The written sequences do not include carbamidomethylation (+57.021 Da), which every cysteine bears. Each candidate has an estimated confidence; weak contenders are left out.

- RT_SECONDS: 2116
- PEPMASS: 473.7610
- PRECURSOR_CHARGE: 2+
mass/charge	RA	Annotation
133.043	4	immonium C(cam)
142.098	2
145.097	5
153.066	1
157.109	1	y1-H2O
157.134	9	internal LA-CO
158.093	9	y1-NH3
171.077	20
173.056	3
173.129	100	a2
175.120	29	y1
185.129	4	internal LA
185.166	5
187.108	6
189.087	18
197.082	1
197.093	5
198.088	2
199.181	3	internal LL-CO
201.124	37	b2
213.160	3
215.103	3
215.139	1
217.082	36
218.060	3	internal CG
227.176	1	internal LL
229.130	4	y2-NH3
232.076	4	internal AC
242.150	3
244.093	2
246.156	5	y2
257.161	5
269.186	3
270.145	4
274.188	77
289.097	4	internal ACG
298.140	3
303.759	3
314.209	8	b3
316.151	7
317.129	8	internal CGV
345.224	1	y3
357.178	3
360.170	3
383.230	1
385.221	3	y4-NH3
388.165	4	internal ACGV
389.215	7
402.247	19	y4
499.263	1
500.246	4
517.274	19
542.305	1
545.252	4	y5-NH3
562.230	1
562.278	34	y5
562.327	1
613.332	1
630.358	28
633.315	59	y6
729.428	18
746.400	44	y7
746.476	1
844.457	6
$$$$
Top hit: SLLACGVAR
Confidence: confident
Formula: C39H71N13O12S | Error: +0.9 ppm | Matched intensity: 56% | Backbone bonds with an ion: 7 of 8 | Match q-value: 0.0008 | Stretches of unproven order: S1-L2

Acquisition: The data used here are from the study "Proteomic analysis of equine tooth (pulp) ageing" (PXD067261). The sample was taken from Equus caballus. Experimental condition: material: dental pulp of cheek tooth; extract: guanidine hydrochloride extract. Digestion of the proteins employed trypsin. Instrument of acquisition: Q Exactive HF.